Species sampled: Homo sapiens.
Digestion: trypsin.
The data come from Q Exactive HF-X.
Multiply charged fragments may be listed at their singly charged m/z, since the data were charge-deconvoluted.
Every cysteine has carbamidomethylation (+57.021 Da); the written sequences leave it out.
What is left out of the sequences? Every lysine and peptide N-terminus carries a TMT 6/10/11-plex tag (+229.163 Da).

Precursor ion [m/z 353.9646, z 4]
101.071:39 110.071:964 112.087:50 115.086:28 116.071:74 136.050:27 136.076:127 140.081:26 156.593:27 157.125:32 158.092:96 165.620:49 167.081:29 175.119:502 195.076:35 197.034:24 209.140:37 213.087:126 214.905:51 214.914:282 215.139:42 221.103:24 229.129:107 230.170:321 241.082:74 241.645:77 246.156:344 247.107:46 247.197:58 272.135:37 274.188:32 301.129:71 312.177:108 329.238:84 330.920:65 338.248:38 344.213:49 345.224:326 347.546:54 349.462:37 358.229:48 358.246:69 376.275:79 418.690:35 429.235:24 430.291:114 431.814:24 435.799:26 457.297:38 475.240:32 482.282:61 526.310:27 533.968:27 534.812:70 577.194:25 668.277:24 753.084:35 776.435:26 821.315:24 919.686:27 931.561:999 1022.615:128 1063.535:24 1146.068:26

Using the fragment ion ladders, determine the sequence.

The precursor, m/z 353.9646 with charge state 4+, has neutral mass 1411.829 Da.

y series, C-terminal end first, starting from the mass of water plus a proton (19.018):
y1 175.119: +156.101 = R
y2 246.156: +71.037 = A
y3 345.224: +99.068 = V
y4 482.282: +137.058 = H
Delta mass, final y ion to intact peptide (MH+): 930.55 = an unresolved gap

b ions, from the N-terminus, starting at a proton (1.007):
b1 358.229: +357.222 = Q with the terminal +229.16
b 931.561: +573.332 = an unresolved gap

So far the sequence reads Q[573.332]HVAR, with masses in place of the unread parts.

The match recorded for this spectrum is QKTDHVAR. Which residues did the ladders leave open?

573.332: K[TMT6plex]TD, 573.333 by calculation
Its calculated mass is 1411.830 Da, and the precursor gives 1411.829.

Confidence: 99%
Explained peaks:
* 101.07 = imm Q
* 110.07 = imm H
* 112.09 = imm R-NH3
* 158.09 = y1-NH3
* 175.12 = y1
* 229.13 = y2-NH3
* 230.17 = tag ion
* 241.65 = y4++
* 246.16 = y2
* 345.22 = y3
* 349.46 = prec-H2O++++
* 358.23 = b1
* 358.25 = b2++
* 482.28 = y4
* 534.81 = b5++
* 931.56 = b4